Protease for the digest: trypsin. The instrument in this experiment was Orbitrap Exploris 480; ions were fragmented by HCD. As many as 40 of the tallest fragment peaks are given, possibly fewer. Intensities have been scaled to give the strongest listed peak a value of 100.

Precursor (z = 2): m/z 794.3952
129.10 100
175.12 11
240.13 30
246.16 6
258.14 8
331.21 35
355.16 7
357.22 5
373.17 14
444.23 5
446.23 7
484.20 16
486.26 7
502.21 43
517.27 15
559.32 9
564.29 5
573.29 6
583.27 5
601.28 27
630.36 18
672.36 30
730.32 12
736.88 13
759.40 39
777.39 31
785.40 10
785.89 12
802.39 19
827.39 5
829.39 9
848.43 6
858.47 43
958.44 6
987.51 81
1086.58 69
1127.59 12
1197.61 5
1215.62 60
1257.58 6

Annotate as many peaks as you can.
175.12 (y1 +R); 331.21 (y3 +GV); 446.23 (y4 +D); 517.27 (y5 +A); 630.36 (y6 +I); 759.40 (y7 +E); 858.47 (y8 +V); 987.51 (y9 +E); 1086.58 (y10 +V); 1215.62 (y11 +E); 672.36 (y12++ +K); 736.88 (y13++ +E); 373.17 (b3 +DEK); 502.21 (b4 +E); 601.28 (b5 +V); 730.32 (b6 +E); 829.39 (b7 +V); 958.44 (b8 +E); 1257.58 (b11 +IAD); 1197.61 (y11-H2O); 355.16 (b3-H2O); 484.20 (b4-H2O); 583.27 (b5-H2O); 573.29 (a5); 785.40 (precursor-H2O++); 785.89 (precursor-NH3++); 240.13 (internal EK-H2O); 258.14 (internal EK); 486.26 (internal EKEV)

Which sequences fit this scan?
DEKEVEVEIADGVR
Confidence in the match: 0.99
Other contenders: none

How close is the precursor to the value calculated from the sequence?
Theoretical m/z 794.3967; mass error -1.8 ppm.